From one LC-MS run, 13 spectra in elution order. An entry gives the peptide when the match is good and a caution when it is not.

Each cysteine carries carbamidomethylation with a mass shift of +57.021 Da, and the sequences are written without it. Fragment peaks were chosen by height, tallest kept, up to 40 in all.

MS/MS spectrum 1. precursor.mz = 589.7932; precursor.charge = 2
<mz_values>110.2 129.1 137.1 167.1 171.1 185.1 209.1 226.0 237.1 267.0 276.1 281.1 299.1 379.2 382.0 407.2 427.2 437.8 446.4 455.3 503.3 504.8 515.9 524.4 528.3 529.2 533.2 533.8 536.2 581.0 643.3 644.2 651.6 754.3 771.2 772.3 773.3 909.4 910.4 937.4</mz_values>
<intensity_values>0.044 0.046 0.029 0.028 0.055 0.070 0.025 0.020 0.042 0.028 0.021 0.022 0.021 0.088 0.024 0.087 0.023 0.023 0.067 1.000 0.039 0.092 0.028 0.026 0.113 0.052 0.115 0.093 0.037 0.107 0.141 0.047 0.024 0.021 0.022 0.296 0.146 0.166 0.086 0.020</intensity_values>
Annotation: y1+ +R[Label:13C(6)15N(4)] at 185.1 | y2+ +N at 299.1 | y3+ +Q at 427.2 | y4+ +T at 528.3 | y5+ +D at 643.3 | y6+ +E at 772.3 | y7+ +H at 909.4 | y7++ at 455.3 | y8++ +V at 504.8 | y9++ +G at 533.2 | b2+ +LG at 171.1 | b4+ +VH at 407.2 | b5+ +E at 536.2 | y1-H2O+ at 167.1 | y2-H2O+ at 281.1 | y6-H2O+ at 754.3 | a4+ at 379.2 | precursor-H2O++ at 581.0 | y4+ isotope at 529.2 | y5+ isotope at 644.2 | y6+ isotope at 773.3 | y7+ isotope at 910.4
First choice: LGVHEDTQNR[Label:13C(6)15N(4)]
Confidence: very strong
Other candidates: none close
Modifications: a heavy SILAC label on R10 | Elemental formula: C41[13C]6H77N13[15N]4O18 | Share of listed intensity explained: 82% | Precursor neutral mass: 1177.572 Da

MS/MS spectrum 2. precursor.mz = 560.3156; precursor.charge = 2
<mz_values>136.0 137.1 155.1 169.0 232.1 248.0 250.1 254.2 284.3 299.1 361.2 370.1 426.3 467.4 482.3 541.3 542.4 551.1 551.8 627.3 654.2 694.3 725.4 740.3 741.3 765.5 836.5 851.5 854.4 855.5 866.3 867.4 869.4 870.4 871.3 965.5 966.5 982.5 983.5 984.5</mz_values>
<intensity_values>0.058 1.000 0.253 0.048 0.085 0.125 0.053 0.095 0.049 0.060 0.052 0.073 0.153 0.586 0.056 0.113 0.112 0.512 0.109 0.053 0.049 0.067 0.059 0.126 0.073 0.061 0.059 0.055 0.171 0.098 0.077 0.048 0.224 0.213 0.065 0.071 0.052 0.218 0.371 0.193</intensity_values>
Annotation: y1+ +K[Label:13C(6)15N(2)] at 155.1 | y2+ +V at 254.2 | y4+ +TA at 426.3 | y5+ +D at 541.3 | y6+ +L at 654.2 | y7+ +A at 725.4 | y8+ +E at 854.4 | y9+ +E at 983.5 | b6+ at 694.3 | b8+ +TA at 866.3 | y1-H2O+ at 137.1 | y8-H2O+ at 836.5 | b2-H2O+ at 248.0 | precursor-H2O++ at 551.1 | y8+ isotope at 855.5 | b8+ isotope at 867.4 | y9+ isotope at 984.5
First choice: K[Label:13C(6)15N(2)]EEALDTAVK[Label:13C(6)15N(2)]
Confidence: very strong
Other candidates: none close
Modifications: a heavy SILAC label on K1 and a heavy SILAC label on K10 | Elemental formula: C35[13C]12H82N8[15N]4O18 | Share of listed intensity explained: 57% | Protein match: Protein SCP160 (SCP160, P06105) | Precursor neutral mass: 1118.617 Da

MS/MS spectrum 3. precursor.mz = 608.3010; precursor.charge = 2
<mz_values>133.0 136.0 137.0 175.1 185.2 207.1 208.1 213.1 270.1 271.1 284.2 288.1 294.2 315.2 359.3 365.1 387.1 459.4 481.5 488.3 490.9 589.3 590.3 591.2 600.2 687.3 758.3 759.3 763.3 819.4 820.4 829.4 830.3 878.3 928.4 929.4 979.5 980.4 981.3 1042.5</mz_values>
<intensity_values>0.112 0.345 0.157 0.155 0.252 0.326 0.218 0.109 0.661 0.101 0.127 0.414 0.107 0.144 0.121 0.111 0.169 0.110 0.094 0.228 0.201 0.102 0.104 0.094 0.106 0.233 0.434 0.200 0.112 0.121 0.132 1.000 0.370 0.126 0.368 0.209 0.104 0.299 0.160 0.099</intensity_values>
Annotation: y2+ +EK[Label:13C(6)15N(2)] at 284.2 | y5+ +NSD at 600.2 | y6+ +S at 687.3 | y7+ +A at 758.3 | y8+ +A at 829.4 | y9+ +V at 928.4 | b2+ +SS at 175.1 | b3+ +L at 288.1 | b4+ +V at 387.1 | b3-H2O+ at 270.1 | a4+ at 359.3 | y7+ isotope at 759.3 | y8+ isotope at 830.3 | y9+ isotope at 929.4
First choice: SSLVAASNSDEK[Label:13C(6)15N(2)]
Confidence: very strong
Other candidates: none close
Modifications: a heavy SILAC label on K12 | Elemental formula: C42[13C]6H82N12[15N]2O22 | Share of listed intensity explained: 53% | Protein match: Vacuolar-sorting protein BRO1 (BRO1, P48582) | Precursor neutral mass: 1214.587 Da

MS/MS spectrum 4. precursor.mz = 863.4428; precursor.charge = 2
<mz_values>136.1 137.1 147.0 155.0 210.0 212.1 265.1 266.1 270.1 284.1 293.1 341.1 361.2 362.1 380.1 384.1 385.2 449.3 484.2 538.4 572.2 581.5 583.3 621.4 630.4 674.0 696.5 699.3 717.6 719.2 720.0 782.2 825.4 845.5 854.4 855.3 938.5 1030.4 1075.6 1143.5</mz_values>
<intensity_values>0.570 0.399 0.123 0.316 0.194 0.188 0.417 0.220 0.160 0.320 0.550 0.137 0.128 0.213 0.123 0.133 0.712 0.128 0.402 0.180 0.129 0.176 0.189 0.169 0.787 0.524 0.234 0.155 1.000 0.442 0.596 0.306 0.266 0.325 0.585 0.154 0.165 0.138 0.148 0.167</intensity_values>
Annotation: y1+ +K[Label:13C(6)15N(2)] at 155.0 | y2+ +E at 284.1 | y3+ +T at 385.2 | y4+ +V at 484.2 | y5+ +V at 583.3 | y6+ +L at 696.5 | y7+ +E at 825.4 | y8+ +I at 938.5 | y9+ +H at 1075.6 | y9++ at 538.4 | y11++ +PS at 630.4 | y12++ +S at 674.0 | y13++ +S at 717.6 | y14++ +E at 782.2 | b2+ +YE at 293.1 | b3+ +S at 380.1 | b9+ at 1030.4 | b10+ +L at 1143.5 | b10++ at 572.2 | y11-H2O++ at 621.4 | b3-H2O+ at 362.1 | a2+ at 265.1 | precursor-H2O++ at 854.4
First choice: YESSPSHIELVVTEK[Label:13C(6)15N(2)]
Confidence: very strong
Other candidates: none close
Modifications: a heavy SILAC label on K15 | Elemental formula: C70[13C]6H120N16[15N]2O27 | Share of listed intensity explained: 66% | Precursor neutral mass: 1724.871 Da

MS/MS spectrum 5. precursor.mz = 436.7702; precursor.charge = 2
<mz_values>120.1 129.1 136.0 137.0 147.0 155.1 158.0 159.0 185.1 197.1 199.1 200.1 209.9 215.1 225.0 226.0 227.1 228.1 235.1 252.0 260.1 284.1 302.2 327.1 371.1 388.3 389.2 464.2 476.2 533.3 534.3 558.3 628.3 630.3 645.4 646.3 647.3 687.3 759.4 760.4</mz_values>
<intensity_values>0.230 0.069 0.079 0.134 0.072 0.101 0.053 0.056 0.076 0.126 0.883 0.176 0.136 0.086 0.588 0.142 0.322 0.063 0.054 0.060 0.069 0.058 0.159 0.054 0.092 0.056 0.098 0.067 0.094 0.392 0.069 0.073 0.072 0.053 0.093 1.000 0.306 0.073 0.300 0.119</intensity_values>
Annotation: y1+ +K[Label:13C(6)15N(2)] at 155.1 | y2+ +F at 302.2 | y3+ +S at 389.2 | y4+ +S at 476.2 | y5+ +G at 533.3 | y6+ +L at 646.3 | y7+ +L at 759.4 | b2+ +IL at 227.1 | y1-H2O+ at 137.0 | y2-H2O+ at 284.1 | y6-H2O+ at 628.3 | a2+ at 199.1 | y3-H2O+ or y7-H2O++ at 371.1 | imm. F at 120.1 | y5+ isotope at 534.3 | y6+ isotope at 647.3 | y7+ isotope at 760.4
First choice: ILLGSSFK[Label:13C(6)15N(2)]
Confidence: very strong
Other candidates: none close
Modifications: a heavy SILAC label on K8 | Elemental formula: C35[13C]6H69N7[15N]2O11 | Share of listed intensity explained: 65% | Protein match: cAMP-dependent protein kinase regulatory subunit (BCY1, P07278) | Precursor neutral mass: 871.526 Da

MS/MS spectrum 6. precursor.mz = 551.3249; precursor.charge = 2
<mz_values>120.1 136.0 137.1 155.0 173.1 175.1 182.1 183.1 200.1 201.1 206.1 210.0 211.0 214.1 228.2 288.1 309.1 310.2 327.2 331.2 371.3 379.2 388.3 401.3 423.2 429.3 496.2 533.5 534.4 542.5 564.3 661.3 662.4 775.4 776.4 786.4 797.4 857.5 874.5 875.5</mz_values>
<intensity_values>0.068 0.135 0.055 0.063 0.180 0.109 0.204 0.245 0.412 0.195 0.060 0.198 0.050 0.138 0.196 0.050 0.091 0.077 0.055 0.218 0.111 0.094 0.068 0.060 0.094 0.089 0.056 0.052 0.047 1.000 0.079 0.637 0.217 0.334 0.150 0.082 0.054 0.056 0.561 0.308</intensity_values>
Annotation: y1+ +R at 175.1 | y2+ +L at 288.1 | y3+ +L at 401.3 | y4+ +Y at 564.3 | y5+ +P at 661.3 | y5++ at 331.2 | y6+ +N at 775.4 | y6++ at 388.3 | y7+ +V at 874.5 | b2+ +QV at 228.2 | b3+ +V at 327.2 | y7-NH3+ at 857.5 | b2-H2O+ at 210.0 | b3-H2O+ at 309.1 | b4-H2O+ at 423.2 | b7-NH3+ at 797.4 | a2+ at 200.1 | a7+ at 786.4 | precursor-H2O++ at 542.5 | imm. Y at 136.0 | y5+ isotope at 662.4 | y6+ isotope at 776.4 | y7+ isotope at 875.5
First choice: QVVNPYLLR
Confidence: very strong
Other candidates: none close
Modifications: none | Elemental formula: C51H84N14O13 | Share of listed intensity explained: 74% | Precursor neutral mass: 1100.635 Da

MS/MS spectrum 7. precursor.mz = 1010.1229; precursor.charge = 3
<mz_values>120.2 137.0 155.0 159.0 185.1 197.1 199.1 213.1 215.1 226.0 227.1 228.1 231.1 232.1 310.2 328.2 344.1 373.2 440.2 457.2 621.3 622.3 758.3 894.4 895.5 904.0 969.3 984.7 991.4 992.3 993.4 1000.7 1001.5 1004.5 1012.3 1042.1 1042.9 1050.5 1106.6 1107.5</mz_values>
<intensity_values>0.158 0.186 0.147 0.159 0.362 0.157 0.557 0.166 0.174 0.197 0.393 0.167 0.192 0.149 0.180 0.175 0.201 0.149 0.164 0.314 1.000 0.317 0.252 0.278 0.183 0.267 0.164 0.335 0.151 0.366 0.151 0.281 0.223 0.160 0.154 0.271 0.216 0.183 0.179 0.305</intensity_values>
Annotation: y2+ +GR at 232.1 | y5+ +PEY at 621.3 | y6+ +H at 758.3 | y8+ +SF at 992.3 | y17++ at 984.7 | y18++ +D at 1042.1 | y19++ +E at 1106.6 | b2+ +IL at 227.1 | b3+ +T at 328.2 | b4+ +E at 457.2 | y2-NH3+ at 215.1 | b3-H2O+ at 310.2 | a2+ at 199.1 | y5+ isotope at 622.3 | y8+ isotope at 993.4
First choice: ILTELNMEDSSLCEANDVSFHPEYGR via the M+2 peak
Confidence: strong
Other candidates: none close
Modifications: only the fixed ones | Elemental formula: C128H196N34O47S2 | Share of listed intensity explained: 49% | Protein match: Glutamate--cysteine ligase (GSH1, P32477) | Precursor neutral mass: 3027.347 Da (M+2 peak)

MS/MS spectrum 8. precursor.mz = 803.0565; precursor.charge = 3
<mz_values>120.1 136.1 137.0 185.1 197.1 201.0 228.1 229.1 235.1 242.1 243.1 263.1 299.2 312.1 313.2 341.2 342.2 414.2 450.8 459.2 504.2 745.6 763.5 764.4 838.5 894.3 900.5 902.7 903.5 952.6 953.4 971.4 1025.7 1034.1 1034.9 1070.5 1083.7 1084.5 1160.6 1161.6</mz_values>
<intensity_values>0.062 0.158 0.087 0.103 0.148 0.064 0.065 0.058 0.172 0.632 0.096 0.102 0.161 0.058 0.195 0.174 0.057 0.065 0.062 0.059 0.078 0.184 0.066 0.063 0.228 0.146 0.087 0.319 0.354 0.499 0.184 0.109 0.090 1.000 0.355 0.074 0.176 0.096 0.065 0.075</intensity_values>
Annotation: y3+ +GSK[Label:13C(6)15N(2)] at 299.2 | y4+ +D at 414.2 | y8+ at 971.4 | y9+ +V at 1070.5 | y13++ at 745.6 | y15++ +AD at 838.5 | y16++ +E at 902.7 | y17++ +V at 952.6 | y18++ +Y at 1034.1 | b4+ at 341.2 | b5+ +Y at 504.2 | b9-H2O+ at 900.5 | a4+ at 313.2 | y2+ or b3+ at 242.1 | y19++ or b20++ at 1083.7 | imm. F at 120.1 | imm. Y at 136.1
First choice: GALVYVEADAANYVFER[Label:13C(6)15N(4)]DDGSK[Label:13C(6)15N(2)]
Confidence: very strong
Other candidates: none close
Modifications: a heavy SILAC label on R17 and a heavy SILAC label on K22 | Elemental formula: C93[13C]12H157N21[15N]6O37 | Share of listed intensity explained: 62% | Protein match: Single-stranded DNA-binding protein RIM1, mitochondrial (RIM1, P32445) | Precursor neutral mass: 2406.148 Da

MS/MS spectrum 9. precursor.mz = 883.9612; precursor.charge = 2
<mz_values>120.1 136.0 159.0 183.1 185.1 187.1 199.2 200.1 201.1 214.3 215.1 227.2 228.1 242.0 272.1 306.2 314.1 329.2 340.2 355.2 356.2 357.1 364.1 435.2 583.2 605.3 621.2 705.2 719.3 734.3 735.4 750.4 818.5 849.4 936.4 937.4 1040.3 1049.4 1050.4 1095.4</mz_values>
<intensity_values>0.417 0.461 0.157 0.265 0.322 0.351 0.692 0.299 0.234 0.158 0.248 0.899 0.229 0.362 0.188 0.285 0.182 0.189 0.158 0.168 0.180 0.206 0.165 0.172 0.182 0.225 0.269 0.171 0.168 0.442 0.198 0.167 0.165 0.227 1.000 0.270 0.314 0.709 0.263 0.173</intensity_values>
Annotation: y1+ +R[Label:13C(6)15N(4)] at 185.1 | y2+ +S at 272.1 | y3+ +Y at 435.2 | y5+ +GE at 621.2 | y6+ +L at 734.3 | y7+ +D at 849.4 | y8+ +S at 936.4 | y9+ +I at 1049.4 | b2+ +IL at 227.2 | b3+ +L at 340.2 | y12-H2O++ at 705.2 | y14-H2O++ at 818.5 | a2+ at 199.2 | imm. Y at 136.0 | y6+ isotope at 735.4 | y8+ isotope at 937.4 | y9+ isotope at 1050.4
First choice: ILLQSYISDLGEYSR[Label:13C(6)15N(4)]
Confidence: very strong
Other candidates: none close
Modifications: a heavy SILAC label on R15 | Elemental formula: C73[13C]6H125N15[15N]4O26 | Share of listed intensity explained: 55% | Protein match: Phosphatidylinositol 4-kinase STT4 (STT4, P37297) | Precursor neutral mass: 1765.908 Da

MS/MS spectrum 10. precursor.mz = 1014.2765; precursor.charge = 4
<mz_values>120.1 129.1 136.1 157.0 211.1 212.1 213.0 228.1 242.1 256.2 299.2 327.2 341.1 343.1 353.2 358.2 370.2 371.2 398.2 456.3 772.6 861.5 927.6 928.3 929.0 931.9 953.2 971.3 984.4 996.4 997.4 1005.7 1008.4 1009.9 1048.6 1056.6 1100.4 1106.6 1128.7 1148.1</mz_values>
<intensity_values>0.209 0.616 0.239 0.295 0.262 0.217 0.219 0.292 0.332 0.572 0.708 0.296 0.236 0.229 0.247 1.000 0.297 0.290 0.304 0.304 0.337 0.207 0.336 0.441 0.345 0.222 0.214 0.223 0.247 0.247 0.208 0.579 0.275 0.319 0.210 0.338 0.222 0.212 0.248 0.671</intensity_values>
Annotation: y3+ +PNK at 358.2 | y19++ at 1048.6 | y25+++ at 931.9 | b2+ +VG at 157.0 | b3+ +V at 256.2 | b4+ +A at 327.2 | b5+ +A at 398.2 | y3-NH3+ at 341.1 | y10-NH3+ at 1106.6 | a3+ at 228.1 | a4+ at 299.2 | a5+ at 370.2 | a2+ or y1-H2O+ at 129.1 | imm. F at 120.1 | imm. Y at 136.1
First choice: VGVAASQGSMSERPPYILNSYGVLKPDITFFGEALPNK via the M+1 peak
Confidence: weak
Other candidates: none close
Precursor neutral mass: 4053.077 Da (M+1 peak)

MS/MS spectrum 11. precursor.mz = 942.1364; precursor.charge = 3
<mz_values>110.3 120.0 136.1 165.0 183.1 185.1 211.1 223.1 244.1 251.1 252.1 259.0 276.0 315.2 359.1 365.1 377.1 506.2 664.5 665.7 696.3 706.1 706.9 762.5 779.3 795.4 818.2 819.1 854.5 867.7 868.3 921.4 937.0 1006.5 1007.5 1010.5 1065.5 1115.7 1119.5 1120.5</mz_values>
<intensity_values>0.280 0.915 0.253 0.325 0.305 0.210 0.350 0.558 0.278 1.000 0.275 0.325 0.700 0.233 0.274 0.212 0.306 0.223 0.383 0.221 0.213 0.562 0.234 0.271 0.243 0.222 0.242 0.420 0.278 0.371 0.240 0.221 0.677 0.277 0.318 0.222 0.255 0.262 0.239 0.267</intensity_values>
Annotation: y1+ +R[Label:13C(6)15N(4)] at 185.1 | y3++ +GS at 165.0 | y8+ at 1006.5 | y9+ +I at 1119.5 | y11++ +HA at 664.5 | b2+ +HL at 251.1 | b3+ +N at 365.1 | b3++ at 183.1 | b14++ at 818.2 | b19++ at 1120.5 | a2+ at 223.1 | a8+ at 868.3 | b6+ or y6-H2O+ at 696.3 | imm. F at 120.0 | imm. Y at 136.1
First choice: HLNMTVAELFLDIHAIYEEQQGSR[Label:13C(6)15N(4)]
Confidence: moderate
Other candidates: none close
Precursor neutral mass: 2823.387 Da

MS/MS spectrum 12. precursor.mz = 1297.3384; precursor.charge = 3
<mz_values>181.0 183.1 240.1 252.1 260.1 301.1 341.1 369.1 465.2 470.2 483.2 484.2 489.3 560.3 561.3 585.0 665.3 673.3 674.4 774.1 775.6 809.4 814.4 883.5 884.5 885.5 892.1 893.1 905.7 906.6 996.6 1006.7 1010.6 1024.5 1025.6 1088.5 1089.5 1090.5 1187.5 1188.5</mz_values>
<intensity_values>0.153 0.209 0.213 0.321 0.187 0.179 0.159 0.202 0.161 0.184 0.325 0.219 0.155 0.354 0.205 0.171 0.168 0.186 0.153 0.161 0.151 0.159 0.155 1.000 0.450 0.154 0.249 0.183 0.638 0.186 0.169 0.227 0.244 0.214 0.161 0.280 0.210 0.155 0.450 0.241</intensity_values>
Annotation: y2+ +LK at 260.1 | y4+ +ND at 489.3 | y5+ +A at 560.3 | y6+ +I at 673.3 | y8+ +PL at 883.5 | y9+ +I at 996.6 | y17++ at 905.7 | y19++ +PI at 1010.6 | b10+ at 1088.5 | b11+ +V at 1187.5 | b17++ at 892.1 | y8+ isotope at 884.5 | b10+ isotope at 1089.5 | b11+ isotope at 1188.5
First choice: HSLLGQSSFMVPAAENLSPIPASIDTNDIPLIANDLK via the M+1 peak
Confidence: moderate
Other candidates: HSLLGQSSFMVPAAEN[Deamidated]LSPIPASIDTNDIPLIANDLK (very weak)
The extra dalton could be deamidation or an isotope peak.
Protein match: Chromatin structure-remodeling complex protein RSC30 (RSC30, P38781) | Precursor neutral mass: 3888.993 Da (M+1 peak)

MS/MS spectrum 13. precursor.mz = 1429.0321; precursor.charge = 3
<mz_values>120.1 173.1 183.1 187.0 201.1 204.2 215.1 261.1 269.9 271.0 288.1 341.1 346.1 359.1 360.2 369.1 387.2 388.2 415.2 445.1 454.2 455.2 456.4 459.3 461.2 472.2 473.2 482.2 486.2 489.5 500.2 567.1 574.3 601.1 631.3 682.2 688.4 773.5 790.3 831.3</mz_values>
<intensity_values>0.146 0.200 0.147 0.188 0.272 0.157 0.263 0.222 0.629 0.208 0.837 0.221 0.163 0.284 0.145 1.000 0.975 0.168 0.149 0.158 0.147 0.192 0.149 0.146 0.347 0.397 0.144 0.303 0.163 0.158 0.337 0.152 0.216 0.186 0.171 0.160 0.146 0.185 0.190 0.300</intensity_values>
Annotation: y2+ +NK at 261.1 | y3+ +V at 360.2 | y4+ +T at 461.2 | y5+ +L at 574.3 | y6+ +G at 631.3 | b2+ +GE at 187.0 | b3+ +T at 288.1 | b4+ +V at 387.2 | b5+ +I at 500.2 | b6+ +T at 601.1 | b8+ +DD at 831.3 | b4-H2O+ at 369.1 | b5-H2O+ at 482.2 | a5+ at 472.2 | imm. F at 120.1 | b4+ isotope at 388.2
First choice: GETVITDDPTFIIDPIDGTTNFVHDFPFSCTSLGLTVNK via the M+1 peak
Confidence: strong
Other candidates: none close
Modifications: only the fixed ones | Elemental formula: C192H291N45O64S | Share of listed intensity explained: 55% | Protein match: Inositol monophosphatase 1 (INM1, P38710) | Precursor neutral mass: 4284.074 Da (M+1 peak)

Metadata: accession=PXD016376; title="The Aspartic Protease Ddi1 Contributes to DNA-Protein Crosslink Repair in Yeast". The sample material stems from Saccharomyces cerevisiae. The study asks whether the conserved aspartic protease Ddi1 helps repair DNA-protein crosslinks in budding yeast. Chromatin from yeast lacking WSS1 and DDI1, complemented with either wild-type DDI1 or the protease-dead ddi1-D220A and treated with hydroxyurea, was compared by SILAC proteomics. The sample: material: chromatin fraction. Proteins were cut into peptides with trypsin. Spectra were recorded on Orbitrap Fusion using HCD fragmentation. Expect fragment mass errors of up to 0.5 m/z.